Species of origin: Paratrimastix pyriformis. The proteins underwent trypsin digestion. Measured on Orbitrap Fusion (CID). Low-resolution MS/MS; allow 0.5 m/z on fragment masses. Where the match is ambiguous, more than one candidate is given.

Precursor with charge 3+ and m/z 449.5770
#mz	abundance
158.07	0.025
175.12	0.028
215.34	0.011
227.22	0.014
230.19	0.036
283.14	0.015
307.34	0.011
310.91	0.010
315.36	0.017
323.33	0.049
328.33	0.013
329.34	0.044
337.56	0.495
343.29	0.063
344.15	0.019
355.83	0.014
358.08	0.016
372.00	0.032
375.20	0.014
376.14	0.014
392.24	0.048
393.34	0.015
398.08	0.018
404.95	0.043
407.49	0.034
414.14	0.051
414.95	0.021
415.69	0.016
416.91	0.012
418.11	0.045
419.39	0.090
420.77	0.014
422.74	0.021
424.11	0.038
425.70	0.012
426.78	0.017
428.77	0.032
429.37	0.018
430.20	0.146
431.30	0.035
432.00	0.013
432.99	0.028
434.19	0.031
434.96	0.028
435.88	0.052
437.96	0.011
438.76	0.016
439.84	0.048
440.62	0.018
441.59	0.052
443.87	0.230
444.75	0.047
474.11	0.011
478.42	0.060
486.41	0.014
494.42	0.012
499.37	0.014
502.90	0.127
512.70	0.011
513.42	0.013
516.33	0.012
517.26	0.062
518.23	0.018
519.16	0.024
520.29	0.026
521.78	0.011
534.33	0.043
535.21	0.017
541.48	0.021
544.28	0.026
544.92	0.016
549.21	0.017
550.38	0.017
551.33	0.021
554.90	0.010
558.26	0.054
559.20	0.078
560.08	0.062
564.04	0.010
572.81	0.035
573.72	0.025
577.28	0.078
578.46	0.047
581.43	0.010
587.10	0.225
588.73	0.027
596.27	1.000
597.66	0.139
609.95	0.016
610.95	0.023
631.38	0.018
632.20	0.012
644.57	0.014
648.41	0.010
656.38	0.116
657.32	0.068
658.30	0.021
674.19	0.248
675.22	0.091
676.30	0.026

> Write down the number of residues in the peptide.
Number of residues: 10.

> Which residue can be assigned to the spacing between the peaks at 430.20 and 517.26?
The residue mass of serine (S) is 87.03, which matches the gap of 87.06.

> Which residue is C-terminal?
Arginine (R).

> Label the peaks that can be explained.
175.12  y1
392.24  y3
520.29  y4
577.28  y5
674.19  y6
337.56  y6++
502.90  y9++
343.29  b1
430.20  b2
517.26  b3
587.10  b9++
656.38  b4-NH3
443.87  parent-H2O+++
393.34  y3 isotope
431.30  b2 isotope
518.23  b3 isotope
675.22  y6 isotope

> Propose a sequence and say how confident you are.
  (tmt)-ISSRPGQC(cam)GR: firm

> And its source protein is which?
40S ribosomal protein S8 (PAPYR_8712, A0ABQ8UH82), residues 179 to 188.